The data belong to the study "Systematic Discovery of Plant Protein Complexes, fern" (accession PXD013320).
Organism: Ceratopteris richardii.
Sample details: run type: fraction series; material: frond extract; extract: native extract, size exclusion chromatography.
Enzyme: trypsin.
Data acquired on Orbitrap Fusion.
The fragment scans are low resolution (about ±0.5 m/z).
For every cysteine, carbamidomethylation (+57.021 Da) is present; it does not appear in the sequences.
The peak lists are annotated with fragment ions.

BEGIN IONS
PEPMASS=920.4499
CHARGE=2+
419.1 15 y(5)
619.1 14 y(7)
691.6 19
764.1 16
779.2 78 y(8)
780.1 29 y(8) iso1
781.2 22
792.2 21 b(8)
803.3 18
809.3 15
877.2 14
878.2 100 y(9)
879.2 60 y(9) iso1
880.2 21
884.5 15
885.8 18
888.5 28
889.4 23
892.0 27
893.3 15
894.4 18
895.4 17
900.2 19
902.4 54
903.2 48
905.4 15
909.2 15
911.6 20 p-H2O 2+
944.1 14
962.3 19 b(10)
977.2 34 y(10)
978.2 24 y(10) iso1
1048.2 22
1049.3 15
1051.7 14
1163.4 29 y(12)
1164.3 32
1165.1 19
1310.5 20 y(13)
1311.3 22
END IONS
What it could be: {"ALGSNSFDAVVCTVGGGTK": "99%"}
Mods: only the fixed ones; Elemental formula: C77H126N22O28S; Theoretical neutral mass: 1838.8833 Da; Intensity explained: 45%; Bond coverage: 8 of 18; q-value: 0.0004; Protein match: NAD(P)-binding domain-containing protein (KP509_10G087800, A0A8T2U710); Protein positions: 144-162